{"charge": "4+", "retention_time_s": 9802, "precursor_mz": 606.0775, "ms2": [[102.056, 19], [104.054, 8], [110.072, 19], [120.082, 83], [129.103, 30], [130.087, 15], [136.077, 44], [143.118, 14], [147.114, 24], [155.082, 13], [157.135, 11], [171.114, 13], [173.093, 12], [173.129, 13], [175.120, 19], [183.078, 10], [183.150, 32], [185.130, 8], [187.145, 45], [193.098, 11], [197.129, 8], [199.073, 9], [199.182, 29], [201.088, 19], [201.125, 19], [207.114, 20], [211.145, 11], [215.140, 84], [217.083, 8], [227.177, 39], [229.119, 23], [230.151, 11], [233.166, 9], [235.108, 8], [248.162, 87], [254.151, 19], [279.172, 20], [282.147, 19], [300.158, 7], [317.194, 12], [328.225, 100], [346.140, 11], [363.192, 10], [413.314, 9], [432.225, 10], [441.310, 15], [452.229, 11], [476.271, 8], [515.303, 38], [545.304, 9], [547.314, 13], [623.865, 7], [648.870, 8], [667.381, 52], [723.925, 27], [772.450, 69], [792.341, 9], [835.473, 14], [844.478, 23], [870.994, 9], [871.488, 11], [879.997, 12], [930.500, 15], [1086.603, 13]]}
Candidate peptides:
  EAVESFAGSPLSYRPVAIALDTK - very high, 99%
Chemical formula: C109H173N27O35
Theoretical neutral mass: 2420.2587 Da
Intensity explained: 62%
Bonds covered: 13 of 22
Residues whose order the peaks leave open: E1-A2, E4-F6, G8-S9, Y13-I18
Ions assigned: 248.16: y2; 120.08: F immonium; 772.45: y14^2; 667.38: y12^2; 136.08: Y immonium; 515.30: y14^3; 183.15: int PL-28; 129.10: y1-18; 723.93: y13^2; 147.11: y1; 844.48: y16^2; 229.12: int VE; 207.11: int SF-28; 201.13: int LS; 102.06: a1; 201.09: b2; 282.15: b3-18; 130.09: y1-17; 143.12: int AV-28; 835.47: y16-18^2; 173.13: int LS-28; 547.31: y5; 171.11: int AV; 173.09: a2; 880.00: y17^2; 211.15: int PL; 871.49: y17-17^2; 230.15: y2-18; 157.14: int AI-28; 363.19: y3; 183.08: b2-18; 870.99: y17-18^2; 199.07: int ES-18; 235.11: int SF; 476.27: y4; 185.13: int AI; 197.13: int PV; 217.08: int ES; 623.87: y11^2; 300.16: b3

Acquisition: The sample analysed here came from Homo sapiens. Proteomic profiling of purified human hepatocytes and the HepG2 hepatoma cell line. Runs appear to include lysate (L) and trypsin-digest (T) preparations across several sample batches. Recorded for this sample: method: Q Exactive, LC-MS/MS. The protease used was trypsin. Spectra were acquired by HCD fragmentation.